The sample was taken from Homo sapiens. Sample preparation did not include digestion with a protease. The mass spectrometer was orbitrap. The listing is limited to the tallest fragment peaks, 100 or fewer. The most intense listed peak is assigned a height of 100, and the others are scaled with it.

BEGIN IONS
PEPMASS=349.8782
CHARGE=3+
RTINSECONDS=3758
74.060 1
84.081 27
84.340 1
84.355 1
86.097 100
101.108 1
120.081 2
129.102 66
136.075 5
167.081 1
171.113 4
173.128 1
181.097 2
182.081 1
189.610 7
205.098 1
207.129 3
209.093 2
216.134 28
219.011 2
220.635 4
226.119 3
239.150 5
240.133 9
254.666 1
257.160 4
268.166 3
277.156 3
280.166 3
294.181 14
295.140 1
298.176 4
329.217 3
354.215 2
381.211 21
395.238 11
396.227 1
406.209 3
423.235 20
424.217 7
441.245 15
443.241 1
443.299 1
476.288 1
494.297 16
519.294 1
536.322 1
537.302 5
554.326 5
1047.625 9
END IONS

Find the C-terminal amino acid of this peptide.
F, phenylalanine.

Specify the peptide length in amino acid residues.
Length: 9 residues.

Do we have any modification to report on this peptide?
Nope.

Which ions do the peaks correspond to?
294.181 y2 +KF, 381.211 y3 +S, 494.297 y4 +L, 257.160 b2 +KQ, 354.215 b3 +P, 441.245 b4 +S, 554.326 b5 +I, 277.156 y2-NH3, 476.288 y4-H2O, 239.150 b2-H2O, 240.133 b2-NH3, 120.081 b2-H2O^2, 423.235 b4-H2O, 424.217 b4-NH3, 536.322 b5-H2O, 537.302 b5-NH3, 101.108 a1, 1047.625 parent, 216.134 int SK, 226.119 int QP, 280.166 int PSI-H2O, 298.176 int PSI, 329.217 int LSK, 84.081 immonium K-NH3, 86.097 immonium L/I

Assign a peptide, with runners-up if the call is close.
KQPSILSKF [high]